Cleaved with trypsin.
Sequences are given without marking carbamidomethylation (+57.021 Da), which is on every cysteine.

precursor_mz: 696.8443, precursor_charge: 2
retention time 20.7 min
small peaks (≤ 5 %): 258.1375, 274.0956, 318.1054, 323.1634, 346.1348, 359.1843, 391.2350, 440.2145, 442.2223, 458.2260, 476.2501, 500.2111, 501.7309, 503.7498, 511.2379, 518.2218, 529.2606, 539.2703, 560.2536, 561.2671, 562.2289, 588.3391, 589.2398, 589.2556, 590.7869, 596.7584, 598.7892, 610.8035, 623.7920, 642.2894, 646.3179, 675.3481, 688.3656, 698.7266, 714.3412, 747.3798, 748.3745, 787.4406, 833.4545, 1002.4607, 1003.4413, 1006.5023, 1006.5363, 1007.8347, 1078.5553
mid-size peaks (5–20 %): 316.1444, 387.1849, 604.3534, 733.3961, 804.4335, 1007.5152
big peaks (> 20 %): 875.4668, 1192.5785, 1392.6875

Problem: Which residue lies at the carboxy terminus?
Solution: Residue: lysine (K).

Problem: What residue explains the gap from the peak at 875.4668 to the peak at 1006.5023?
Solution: The spacing of 131.0355 matches methionine (M), whose residue mass is 131.0405.

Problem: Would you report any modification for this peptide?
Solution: No, there is none to report.

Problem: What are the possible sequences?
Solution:
  TVDAMAAEGRPFK (almost certain)

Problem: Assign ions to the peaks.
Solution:
| m/z | ion |
|---|---|
| 316.1444 | b3 |
| 387.1849 | b4 |
| 391.2350 | y3 |
| 500.2111 | b5-H2O |
| 501.7309 | b10^2 |
| 503.7498 | y9^2 |
| 518.2218 | b5 |
| 539.2703 | y10^2 |
| 561.2671 | a6 |
| 589.2556 | b6 |
| 604.3534 | y5 |
| 623.7920 | b12^2 |
| 642.2894 | b7-H2O |
| 646.3179 | y12^2 |
| 733.3961 | y6 |
| 804.4335 | y7 |
| 875.4668 | y8 |
| 1002.4607 | b10 |
| 1006.5023 | y9 |
| 1192.5785 | y11 |
| 1392.6875 | precursor |

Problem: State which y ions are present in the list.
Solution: y3, y5, y6, y7, y8, y9, y10, y11 and y12.

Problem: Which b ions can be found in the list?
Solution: b3, b4, b5, b6, b10 and b12.